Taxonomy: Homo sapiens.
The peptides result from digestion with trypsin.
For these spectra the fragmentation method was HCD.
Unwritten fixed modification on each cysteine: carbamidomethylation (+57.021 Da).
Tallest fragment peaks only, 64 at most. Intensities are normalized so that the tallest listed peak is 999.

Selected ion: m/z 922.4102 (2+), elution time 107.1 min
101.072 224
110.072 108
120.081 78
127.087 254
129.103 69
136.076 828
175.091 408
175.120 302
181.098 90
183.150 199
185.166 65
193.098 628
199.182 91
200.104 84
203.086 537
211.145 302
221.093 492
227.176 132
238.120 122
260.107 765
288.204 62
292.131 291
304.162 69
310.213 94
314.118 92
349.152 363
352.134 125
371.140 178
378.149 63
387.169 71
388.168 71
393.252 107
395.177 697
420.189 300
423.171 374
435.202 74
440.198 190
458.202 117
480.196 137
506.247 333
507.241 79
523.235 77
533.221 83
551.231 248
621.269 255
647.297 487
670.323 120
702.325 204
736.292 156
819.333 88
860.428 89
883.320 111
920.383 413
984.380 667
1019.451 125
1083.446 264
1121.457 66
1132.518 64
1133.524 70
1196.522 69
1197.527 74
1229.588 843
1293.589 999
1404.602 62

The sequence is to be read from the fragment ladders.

The uncharged mass of the precursor at m/z 922.4102 (2+) is 1842.806 Da.

y-ion ladder, read starting at the C-terminus, from H2O plus a proton (19.018):
y1 175.120: +156.102 = R
y2 304.162: +129.042 = E
y3 435.202: +131.040 = M
y4 506.247: +71.045 = A
y5 621.269: +115.022 = D
y6 736.292: +115.023 = D
y8 984.380: +248.088 = tentatively M(+15.99) + T, order unknown
y9 1083.446: +99.066 = V
y10 1196.522: +113.076 = L/I
y11 1293.589: +97.067 = P
Delta mass, final y ion to intact peptide (MH+): 550.22 = a gap, left open

The b series is read from the N-terminus and starts from a proton (1.007):
b2 203.086: +202.079 = tentatively A + M, or D + S, or T + T, order unknown
b3 260.107: +57.021 = G
b4 423.171: +163.064 = Y
b5 551.231: +128.060 = Q
b? 860.428: +309.197 = a gap, left open

These singly charged ions give only part of the sequence: <gap 202.079>GYQPLV<gap 248.088>DDAMER. L = Leu or Ile.

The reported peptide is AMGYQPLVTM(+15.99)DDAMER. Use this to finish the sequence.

202.079 Da is AM, whose residues add up to 202.078.
248.088 Da is TM(+15.99), whose residues add up to 248.083.
Its calculated mass is 1842.795 Da, and the precursor gives 1842.806.

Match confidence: high
Fragment matches: 101.07 -> imm(Q); 136.08 -> imm(Y); 175.09 -> a2; 175.12 -> y1; 183.15 -> PL-CO internal; 193.10 -> GY-CO internal; 203.09 -> b2; 211.15 -> PL internal; 221.09 -> GY internal; 260.11 -> b3; 292.13 -> YQ internal; 304.16 -> y2; 310.21 -> PLV internal; 349.15 -> GYQ internal; 352.13 -> MGY internal; 395.18 -> a4; 423.17 -> b4; 435.20 -> y3; 480.20 -> MGYQ internal; 506.25 -> y4; 523.24 -> a5; 533.22 -> b5-H2O; 551.23 -> b5; 621.27 -> y5; 647.30 -> y11 2+; 702.33 -> y12-H2O 2+; 736.29 -> y6; 819.33 -> y7-CH4SO; 860.43 -> b8; 920.38 -> y8-CH4SO; 984.38 -> y8; 1019.45 -> y9-CH4SO; 1083.45 -> y9; 1196.52 -> y10; 1197.53 -> y10 iso1; 1229.59 -> y11-CH4SO; 1293.59 -> y11